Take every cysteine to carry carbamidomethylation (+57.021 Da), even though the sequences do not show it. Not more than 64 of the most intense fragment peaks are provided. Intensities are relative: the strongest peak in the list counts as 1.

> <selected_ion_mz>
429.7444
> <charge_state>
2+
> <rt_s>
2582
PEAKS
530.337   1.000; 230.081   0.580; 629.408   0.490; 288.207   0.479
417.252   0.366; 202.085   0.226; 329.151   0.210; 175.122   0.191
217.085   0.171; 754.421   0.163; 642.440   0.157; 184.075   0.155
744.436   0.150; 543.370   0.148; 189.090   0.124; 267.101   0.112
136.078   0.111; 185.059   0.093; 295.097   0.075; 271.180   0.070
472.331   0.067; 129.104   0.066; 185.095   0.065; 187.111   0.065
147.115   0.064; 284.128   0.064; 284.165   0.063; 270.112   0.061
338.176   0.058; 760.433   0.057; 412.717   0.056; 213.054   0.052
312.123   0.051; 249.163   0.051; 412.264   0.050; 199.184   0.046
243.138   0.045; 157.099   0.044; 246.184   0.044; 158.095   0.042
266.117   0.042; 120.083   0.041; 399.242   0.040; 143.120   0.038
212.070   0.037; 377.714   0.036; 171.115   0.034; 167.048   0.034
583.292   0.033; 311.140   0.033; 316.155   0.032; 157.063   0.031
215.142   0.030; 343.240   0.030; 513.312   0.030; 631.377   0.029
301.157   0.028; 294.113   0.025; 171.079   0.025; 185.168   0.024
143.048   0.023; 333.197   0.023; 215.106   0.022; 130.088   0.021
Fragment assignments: y1-NH3 158.095; y1 175.122; int DV-CO 187.111; a2 202.085; b2-H2O 212.070; b2-NH3 213.054; int DV 215.106; int LE-CO 215.142; b2 230.081; int LE 243.138; y2-NH3 271.180; y2 288.207; a3 301.157; b3-H2O 311.140; b3-NH3 312.123; b3 329.151; y3-H2O 399.242; y3 417.252; y4-NH3 513.312; y4 530.337; y5 629.408; y6 744.436
What it could be:
#1 NDVLEIR	high, 99%
PTMs: none | Formula: C36H63N11O13 | Mass error: +15.8 ppm | Share of listed intensity explained: 61% | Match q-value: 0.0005 | Protein: Pyruvate kinase (pyk, A0A1D2LXA8) | Protein positions: 199-205 | Organism: Brochothrix thermosphacta | Precursor neutral mass: 857.474 Da | Specificity: one end was not made by the enzyme | Residues the ladder does not order: none

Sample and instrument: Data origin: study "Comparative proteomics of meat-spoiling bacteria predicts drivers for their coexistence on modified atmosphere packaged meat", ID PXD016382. Experimental condition: material: bacterial cells; medium: meat simulation medium; time: exponential growth phase. Protein digestion was performed with trypsin. Spectra were acquired by HCD fragmentation; the instrument was Q Exactive HF-X.